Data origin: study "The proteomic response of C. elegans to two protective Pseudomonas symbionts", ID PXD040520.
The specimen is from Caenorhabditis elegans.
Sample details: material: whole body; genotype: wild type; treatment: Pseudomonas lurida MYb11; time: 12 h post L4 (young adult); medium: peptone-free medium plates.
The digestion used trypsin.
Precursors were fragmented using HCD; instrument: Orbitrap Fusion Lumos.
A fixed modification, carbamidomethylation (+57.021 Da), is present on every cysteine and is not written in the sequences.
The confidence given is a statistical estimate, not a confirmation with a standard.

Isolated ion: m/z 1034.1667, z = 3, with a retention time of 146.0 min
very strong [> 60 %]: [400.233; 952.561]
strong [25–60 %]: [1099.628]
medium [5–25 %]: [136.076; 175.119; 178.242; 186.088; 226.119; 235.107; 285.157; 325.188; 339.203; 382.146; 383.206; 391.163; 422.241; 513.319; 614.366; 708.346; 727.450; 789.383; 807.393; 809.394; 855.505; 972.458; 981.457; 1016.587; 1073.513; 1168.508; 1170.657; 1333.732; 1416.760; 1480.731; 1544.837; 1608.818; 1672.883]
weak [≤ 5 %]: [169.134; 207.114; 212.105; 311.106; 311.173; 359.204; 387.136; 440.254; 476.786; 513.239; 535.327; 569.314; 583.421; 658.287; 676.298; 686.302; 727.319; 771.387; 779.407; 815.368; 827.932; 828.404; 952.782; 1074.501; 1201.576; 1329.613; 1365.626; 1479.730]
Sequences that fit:
1. AYSSIDGISCNPVQGAM[Oxidation]YAFPQITIPQR | almost certain, 99%
Formula: C136H210N36O43S2
Intensity explained: 75%
Cleavages seen: 14 of 27
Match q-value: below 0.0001
From protein: alanine transaminase (C32F10.8, O01685)
Species: Caenorhabditis elegans
Precursor neutral mass: 3099.478 Da
Explained peaks:
- imm(Y), 136.076
- y1, 175.119
- internal QG, 186.088
- a2, 207.114
- internal NP, 212.105
- internal PQ, 226.119
- b2, 235.107
- internal VQG, 285.157
- internal M[Oxidation]Y, 311.106
- internal NPV, 311.173
- internal PVQ, 325.188
- internal PQI, 339.203
- internal AM[Oxidation]Y, 382.146
- y3-NH3, 383.206
- b4-H2O, 391.163
- y3, 400.233
- internal PQIT, 440.254
- y8(2+), 476.786
- y4, 513.319
- y5, 614.366
- b7-H2O, 676.298
- y6, 727.450
- b8-H2O, 789.383
- b8, 807.393
- y7, 855.505
- y8, 952.561
- y9, 1099.628
- b11, 1168.508
- y10, 1170.657
- y11, 1333.732
- y12-CH4SO, 1416.760
- y14-CH4SO, 1544.837
- y14, 1608.818
- y15-CH4SO, 1672.883